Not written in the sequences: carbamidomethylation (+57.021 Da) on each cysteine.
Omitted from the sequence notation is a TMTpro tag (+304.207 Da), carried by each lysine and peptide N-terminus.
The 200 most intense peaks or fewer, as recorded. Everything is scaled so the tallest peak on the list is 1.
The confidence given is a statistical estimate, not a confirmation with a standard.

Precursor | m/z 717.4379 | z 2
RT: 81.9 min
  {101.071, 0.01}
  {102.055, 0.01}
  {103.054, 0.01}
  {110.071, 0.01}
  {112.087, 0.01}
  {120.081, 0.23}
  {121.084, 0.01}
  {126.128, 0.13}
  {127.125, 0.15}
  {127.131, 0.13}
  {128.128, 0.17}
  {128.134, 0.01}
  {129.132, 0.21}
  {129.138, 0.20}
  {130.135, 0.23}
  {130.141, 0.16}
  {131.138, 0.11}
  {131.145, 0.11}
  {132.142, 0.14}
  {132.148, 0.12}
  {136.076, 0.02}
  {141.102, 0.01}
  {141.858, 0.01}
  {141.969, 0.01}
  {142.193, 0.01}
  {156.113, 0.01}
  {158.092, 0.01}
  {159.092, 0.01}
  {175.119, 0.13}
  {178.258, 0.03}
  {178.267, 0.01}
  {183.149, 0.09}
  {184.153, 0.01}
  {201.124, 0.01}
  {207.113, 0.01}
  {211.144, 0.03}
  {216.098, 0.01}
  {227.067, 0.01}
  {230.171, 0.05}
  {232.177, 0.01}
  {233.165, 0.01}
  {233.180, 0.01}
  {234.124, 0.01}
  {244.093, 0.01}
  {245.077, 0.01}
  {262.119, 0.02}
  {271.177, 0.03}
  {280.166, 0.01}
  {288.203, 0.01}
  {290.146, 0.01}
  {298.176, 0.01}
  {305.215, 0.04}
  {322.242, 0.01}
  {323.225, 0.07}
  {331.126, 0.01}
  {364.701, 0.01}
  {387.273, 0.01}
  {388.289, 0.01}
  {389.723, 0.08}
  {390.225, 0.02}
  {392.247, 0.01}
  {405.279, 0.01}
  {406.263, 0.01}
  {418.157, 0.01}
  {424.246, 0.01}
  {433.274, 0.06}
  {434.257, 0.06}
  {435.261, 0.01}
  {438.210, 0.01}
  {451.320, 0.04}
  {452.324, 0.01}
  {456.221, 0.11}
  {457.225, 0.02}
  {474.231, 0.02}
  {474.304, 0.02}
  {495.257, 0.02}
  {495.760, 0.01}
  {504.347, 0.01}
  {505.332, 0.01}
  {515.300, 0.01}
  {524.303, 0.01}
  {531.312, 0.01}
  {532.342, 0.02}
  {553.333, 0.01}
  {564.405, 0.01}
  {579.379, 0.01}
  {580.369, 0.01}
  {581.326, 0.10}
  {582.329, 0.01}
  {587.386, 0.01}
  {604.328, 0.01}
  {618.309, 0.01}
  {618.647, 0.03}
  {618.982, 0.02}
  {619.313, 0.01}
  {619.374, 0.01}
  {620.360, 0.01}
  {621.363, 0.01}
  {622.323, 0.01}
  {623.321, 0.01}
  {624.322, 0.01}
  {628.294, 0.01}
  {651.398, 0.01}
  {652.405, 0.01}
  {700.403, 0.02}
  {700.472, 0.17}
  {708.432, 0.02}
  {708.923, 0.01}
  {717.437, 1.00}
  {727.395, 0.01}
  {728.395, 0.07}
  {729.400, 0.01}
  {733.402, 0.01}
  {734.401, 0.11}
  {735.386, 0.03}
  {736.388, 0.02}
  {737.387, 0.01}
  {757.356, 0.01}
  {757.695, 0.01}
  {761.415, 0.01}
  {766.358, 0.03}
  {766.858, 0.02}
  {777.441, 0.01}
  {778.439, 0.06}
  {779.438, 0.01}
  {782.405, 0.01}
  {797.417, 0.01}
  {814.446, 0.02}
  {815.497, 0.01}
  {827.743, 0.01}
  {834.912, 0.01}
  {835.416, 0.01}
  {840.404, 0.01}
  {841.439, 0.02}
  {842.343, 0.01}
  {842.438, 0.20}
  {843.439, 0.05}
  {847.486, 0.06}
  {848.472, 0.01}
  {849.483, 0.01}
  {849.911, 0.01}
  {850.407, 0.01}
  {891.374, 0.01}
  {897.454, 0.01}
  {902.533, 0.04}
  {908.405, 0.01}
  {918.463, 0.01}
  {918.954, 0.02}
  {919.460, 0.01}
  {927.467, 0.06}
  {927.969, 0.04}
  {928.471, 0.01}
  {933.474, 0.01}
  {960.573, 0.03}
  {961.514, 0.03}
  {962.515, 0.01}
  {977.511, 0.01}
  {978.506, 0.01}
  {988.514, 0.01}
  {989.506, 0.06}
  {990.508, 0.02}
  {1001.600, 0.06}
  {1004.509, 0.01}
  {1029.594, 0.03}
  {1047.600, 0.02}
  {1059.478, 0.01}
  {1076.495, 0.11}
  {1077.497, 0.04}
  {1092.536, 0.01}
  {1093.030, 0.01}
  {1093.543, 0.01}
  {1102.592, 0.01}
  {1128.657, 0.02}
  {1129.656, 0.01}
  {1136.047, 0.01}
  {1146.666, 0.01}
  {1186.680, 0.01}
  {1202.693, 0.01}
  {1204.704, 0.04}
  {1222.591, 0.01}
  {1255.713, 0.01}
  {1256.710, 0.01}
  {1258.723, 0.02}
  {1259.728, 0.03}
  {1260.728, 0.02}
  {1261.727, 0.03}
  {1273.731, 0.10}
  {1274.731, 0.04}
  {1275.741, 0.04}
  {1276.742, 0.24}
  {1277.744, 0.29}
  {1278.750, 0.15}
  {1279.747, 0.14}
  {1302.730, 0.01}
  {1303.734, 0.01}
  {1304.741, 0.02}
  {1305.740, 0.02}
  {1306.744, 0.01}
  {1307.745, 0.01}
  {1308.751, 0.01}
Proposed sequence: QVSDLISVLR
Confidence: 99%
PTMs: only the fixed ones
Error: +2.7 ppm
Matched intensity: 49%
Cleavages seen: 9 of 9
Neutral mass: 1432.861 Da
Residues whose order the peaks leave open: none
Fragment annotation:
ion	m/z
imm Q	101.07
imm R-NH3	112.09
reporter	126.13
reporter	127.13
reporter	127.13
reporter	128.13
reporter	128.13
reporter	129.13
reporter	129.14
reporter	130.14
reporter	130.14
reporter	131.14
reporter	131.15
reporter	132.14
reporter	132.15
y1-NH3	158.09
y1	175.12
y2-NH3	271.18
y2	288.20
tag ion	305.22
y3	387.27
a1	405.28
b1	433.27
y4	474.30
a2	504.35
b2	532.34
y5	587.39
b3	619.37
y6	700.47
parent-H2O^2	708.43
parent-NH3^2	708.92
parent^2	717.44
b4	734.40
y7	815.50
b5	847.49
y8	902.53
b6	960.57
y9	1001.60
b7-H2O	1029.59
b7	1047.60
b8-H2O	1128.66
b8-H2O 13C	1129.66
b8	1146.67

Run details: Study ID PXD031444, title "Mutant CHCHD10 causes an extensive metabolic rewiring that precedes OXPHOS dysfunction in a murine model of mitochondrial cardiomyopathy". Taxon: Mus musculus. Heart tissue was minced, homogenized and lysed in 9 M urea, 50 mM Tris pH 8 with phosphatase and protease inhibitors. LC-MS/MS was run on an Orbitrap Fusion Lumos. Sample details: material: heart. The digest was prepared with trypsin. How were the spectra acquired? On Orbitrap Fusion Lumos, using HCD.